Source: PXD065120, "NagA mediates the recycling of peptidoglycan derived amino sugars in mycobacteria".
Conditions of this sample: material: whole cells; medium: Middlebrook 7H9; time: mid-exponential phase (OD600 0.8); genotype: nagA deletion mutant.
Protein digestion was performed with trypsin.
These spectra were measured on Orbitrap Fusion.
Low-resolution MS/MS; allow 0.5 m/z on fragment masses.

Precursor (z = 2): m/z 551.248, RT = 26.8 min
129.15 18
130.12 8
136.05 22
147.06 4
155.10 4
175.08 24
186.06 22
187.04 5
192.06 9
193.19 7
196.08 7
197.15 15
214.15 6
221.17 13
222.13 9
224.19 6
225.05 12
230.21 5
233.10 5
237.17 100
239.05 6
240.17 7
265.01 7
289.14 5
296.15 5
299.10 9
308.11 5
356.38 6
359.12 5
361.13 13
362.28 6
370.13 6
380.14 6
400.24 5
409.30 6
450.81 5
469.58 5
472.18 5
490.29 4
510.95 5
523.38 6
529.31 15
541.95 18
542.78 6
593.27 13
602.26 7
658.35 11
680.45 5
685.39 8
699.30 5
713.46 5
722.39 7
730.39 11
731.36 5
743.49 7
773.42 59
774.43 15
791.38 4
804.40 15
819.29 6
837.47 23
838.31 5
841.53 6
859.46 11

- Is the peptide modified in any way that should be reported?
  Yes, it bears oxidation on M6.

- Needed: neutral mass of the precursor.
  It is 1100.481 Da, since (m/z − 1.00728) × 2 gives that value.

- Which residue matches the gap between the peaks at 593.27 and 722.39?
  The gap amounts to 129.12; the matching residue is glutamate (E) at residue mass 129.04.

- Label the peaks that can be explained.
  - 175.08: y1+ +R
- 359.12: y3+ +AL
- 593.27: y5+ +SM(ox)
- 722.39: y6+ +E
- 837.47: y7+ +D
- 265.01: b2+ +TY
- 380.14: b3+ +D
- 819.29: y7-H2O+
- 237.17: a2+
- 136.05: imm. Y
- 838.31: y7+ isotope

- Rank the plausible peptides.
  TYDESM(ox)ALR - confident

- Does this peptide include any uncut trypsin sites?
  Missed sites: 0.

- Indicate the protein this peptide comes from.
  FAD-dependent pyridine nucleotide-disulfide oxidoreductase (MSMEI_1381, I7G5J6), residues 132 to 140.